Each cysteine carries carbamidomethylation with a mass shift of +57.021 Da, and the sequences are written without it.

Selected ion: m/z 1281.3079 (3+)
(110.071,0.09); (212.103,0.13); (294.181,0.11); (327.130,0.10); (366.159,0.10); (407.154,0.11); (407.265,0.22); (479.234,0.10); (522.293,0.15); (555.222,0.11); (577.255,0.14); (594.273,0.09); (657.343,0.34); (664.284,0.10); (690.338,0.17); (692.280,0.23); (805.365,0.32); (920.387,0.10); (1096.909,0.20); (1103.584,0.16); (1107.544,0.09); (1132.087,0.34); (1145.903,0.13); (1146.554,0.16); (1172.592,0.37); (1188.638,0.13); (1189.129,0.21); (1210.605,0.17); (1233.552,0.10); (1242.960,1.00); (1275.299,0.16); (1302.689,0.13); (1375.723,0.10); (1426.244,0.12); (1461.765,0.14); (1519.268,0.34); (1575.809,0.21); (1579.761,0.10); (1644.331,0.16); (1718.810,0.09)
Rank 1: DPNPMHIDATFNIIGPGIVLSNPDRPCHQIDLFK (0.90)
Formula: C171H265N47O50S2 | Mass error: -1.6 ppm | Matched intensity: 76% | Bonds covered: 15 of 33 | Protein match: Glycine amidinotransferase, mitochondrial (GATM, P50440) | Location: 298-331
Fragment ions:
imm(H) 110.07
int PN 212.10
y2 294.18
b3 327.13
int PMH 366.16
b4-NH3 407.15
y3 407.27
y4 522.29
b5 555.22
int PNPMH 577.26
int PMHID 594.27
y10 2+ 657.34
a6 664.28
int PNPMHI 690.34
b6 692.28
b7 805.37
b8 920.39
y19 2+ 1103.58
y20 2+ 1132.09
y21 2+ 1188.64
y33 3+ 1242.96
parent-H2O 3+ 1275.30
y24 2+ 1375.72
y25 2+ 1426.24
y26 2+ 1461.77
y27 2+ 1519.27
y28 2+ 1575.81
b14 1579.76
y29 2+ 1644.33

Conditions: Origin (species): Homo sapiens. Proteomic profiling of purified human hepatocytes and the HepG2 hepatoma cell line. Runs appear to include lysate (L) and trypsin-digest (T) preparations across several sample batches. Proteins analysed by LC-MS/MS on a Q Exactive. Conditions of this sample: method: Q Exactive, LC-MS/MS. Proteolysis: trypsin. Tandem mass spectra were obtained by HCD.